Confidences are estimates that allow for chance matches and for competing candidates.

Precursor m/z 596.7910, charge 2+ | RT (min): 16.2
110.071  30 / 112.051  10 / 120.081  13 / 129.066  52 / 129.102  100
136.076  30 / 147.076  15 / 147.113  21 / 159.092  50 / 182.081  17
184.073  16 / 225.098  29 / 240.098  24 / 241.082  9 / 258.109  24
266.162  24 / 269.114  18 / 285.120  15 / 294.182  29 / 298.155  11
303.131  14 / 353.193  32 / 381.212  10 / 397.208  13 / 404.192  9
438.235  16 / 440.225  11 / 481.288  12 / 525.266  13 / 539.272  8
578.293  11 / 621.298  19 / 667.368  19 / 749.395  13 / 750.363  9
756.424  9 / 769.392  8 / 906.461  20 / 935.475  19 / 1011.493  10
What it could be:
* EQWKSHKSY (prob. 99%)
Modifications: none | Mass error: +0.1 ppm | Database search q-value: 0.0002 | Organism: Homo sapiens | Precursor neutral mass: 1191.567 Da | Residues the ladder does not order: E1-Q2, S5-H6
Ions assigned: imm W (159.092); KSH internal (353.193); imm Y (136.076); imm H (110.071); b2-18 (240.098); b2 (258.109); b7-18 (906.461); y7 (935.475); y5 (621.298); y2 (269.114); y1 (182.081); y6 (749.395); y3 (397.208); KSHK internal (481.288); SHKS internal (440.225); b8 (1011.493); b2-17 (241.082); WKSH internal (539.272)

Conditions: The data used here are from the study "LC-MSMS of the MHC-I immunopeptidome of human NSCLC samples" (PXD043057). Sampled organism(s): Homo sapiens. Conditions of this sample: material: lung tumor tissue; clinical group: non-small cell lung carcinoma; extract: MHC class I immunoprecipitation (W6/32), eluted peptides. The peptides went into the measurement without being digested by a protease. Instrument of acquisition: orbitrap.